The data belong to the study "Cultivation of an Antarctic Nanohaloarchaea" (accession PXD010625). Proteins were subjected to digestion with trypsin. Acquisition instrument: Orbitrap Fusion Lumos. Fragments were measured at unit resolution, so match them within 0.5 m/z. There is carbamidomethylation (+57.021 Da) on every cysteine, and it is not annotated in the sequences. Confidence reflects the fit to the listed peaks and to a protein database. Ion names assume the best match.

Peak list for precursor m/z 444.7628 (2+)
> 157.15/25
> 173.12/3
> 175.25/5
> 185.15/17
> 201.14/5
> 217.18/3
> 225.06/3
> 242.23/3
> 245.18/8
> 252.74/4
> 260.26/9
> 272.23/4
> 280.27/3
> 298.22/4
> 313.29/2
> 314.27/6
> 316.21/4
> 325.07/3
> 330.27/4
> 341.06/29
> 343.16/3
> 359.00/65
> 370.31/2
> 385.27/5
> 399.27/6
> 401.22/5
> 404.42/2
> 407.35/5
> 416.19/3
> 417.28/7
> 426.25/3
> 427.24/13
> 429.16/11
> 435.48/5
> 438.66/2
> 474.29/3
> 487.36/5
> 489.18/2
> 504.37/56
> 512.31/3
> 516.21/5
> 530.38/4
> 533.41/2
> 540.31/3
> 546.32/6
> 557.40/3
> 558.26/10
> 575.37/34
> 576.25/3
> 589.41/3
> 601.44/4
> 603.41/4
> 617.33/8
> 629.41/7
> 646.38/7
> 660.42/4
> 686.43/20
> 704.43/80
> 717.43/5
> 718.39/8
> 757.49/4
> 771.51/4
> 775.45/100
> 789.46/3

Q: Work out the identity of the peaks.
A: 260.26 y2, 407.35 y3, 504.37 y4, 575.37 y5, 704.43 y6, 775.45 y7, 185.15 b2, 314.27 b3, 385.27 b4, 629.41 b6, 242.23 y2-H2O, 487.36 y4-NH3, 686.43 y6-H2O, 757.49 y7-H2O, 157.15 a2, 576.25 y5 isotope

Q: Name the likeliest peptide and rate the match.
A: LAEAPFIK (confidence 0.99)

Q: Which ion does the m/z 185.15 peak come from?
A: You are looking at b2 at m/z 185.15, which corresponds to the first 2 residues (LA), charge 1+.

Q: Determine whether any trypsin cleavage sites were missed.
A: Missed cleavages: none.

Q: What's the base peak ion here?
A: The ion y7 gives the peak at m/z 775.45; it corresponds to the last 7 residues (AEAPFIK), charge 1+.